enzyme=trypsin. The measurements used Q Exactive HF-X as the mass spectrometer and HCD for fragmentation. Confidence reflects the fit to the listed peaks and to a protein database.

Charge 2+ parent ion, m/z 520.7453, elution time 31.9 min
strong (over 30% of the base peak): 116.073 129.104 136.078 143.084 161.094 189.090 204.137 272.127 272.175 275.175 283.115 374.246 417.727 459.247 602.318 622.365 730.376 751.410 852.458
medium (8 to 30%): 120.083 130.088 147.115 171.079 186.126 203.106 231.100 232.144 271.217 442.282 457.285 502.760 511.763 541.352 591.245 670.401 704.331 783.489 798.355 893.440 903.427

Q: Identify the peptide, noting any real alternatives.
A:
1. M(ox)YQC(cam)GLPR [almost certain, 99%]

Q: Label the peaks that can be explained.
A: y2 = 272.175, y4 = 442.282, y5 = 602.318, y6 = 730.376, y7 = 893.440, a2 = 283.115, Imm-Y = 136.078

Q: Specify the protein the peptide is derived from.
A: DNA-directed RNA polymerase subunit beta' (rpoC, P77839, Brochothrix thermosphacta), residues 352 to 359.

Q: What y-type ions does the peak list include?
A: y2, y4, y5, y6 and y7.

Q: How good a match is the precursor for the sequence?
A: Compared with the calculated m/z (520.7362), the error amounts to +17.4 ppm.

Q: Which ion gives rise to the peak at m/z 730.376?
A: m/z 730.376: y6, the last 6 residues (QCGLPR), charge 1+.